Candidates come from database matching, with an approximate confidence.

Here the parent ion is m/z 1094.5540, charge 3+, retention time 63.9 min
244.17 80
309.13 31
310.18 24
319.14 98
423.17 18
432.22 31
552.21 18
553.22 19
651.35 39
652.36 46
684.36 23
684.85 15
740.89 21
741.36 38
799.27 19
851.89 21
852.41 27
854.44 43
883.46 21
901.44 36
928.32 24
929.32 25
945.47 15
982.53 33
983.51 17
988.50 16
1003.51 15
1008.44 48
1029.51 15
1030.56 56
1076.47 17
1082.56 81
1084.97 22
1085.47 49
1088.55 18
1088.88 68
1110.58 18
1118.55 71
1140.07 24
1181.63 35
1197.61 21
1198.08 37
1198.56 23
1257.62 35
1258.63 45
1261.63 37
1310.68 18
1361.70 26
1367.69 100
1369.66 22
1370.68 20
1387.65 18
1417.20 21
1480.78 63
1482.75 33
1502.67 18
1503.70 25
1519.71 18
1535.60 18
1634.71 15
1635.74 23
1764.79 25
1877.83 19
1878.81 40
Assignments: {"y2": 244.17, "y7": 741.36, "y8": 854.44, "y9": 982.53, "y10": 1110.58, "y11": 1181.63, "y12": 1310.68, "y13": 1367.69, "y13²⁺": 684.36, "y14": 1480.78, "y14²⁺": 740.89, "y21²⁺": 1082.56, "y22²⁺": 1140.07, "y24²⁺": 1261.63, "y26²⁺": 1361.70, "b3": 319.14, "b4": 432.22, "b9": 1003.51, "b10": 1118.55, "b16²⁺": 851.89, "b17²⁺": 901.44, "y27-NH3²⁺": 1417.20, "b11-H2O": 1197.61, "b11-NH3": 1198.56, "parent-H2O³⁺": 1088.55, "parent-NH3³⁺": 1088.88}
Top candidate: NGFIQSLKDDPSQSANVLGEAQKLND(-h2o)SQAPK
Assignment confidence: tentative
Alternative assignments: NGFIQSLKDDPSQSANVLGEAQKLNDS(-h2o)QAPK (doubtful)
Taxon: Staphylococcus aureus; Neutral mass: 3280.640 Da

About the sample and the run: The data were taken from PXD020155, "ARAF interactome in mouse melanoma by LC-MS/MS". The biological source of the sample is Mus musculus. The proteins underwent trypsin digestion. Fragment spectra were generated by HCD and measured on Q Exactive HF-X.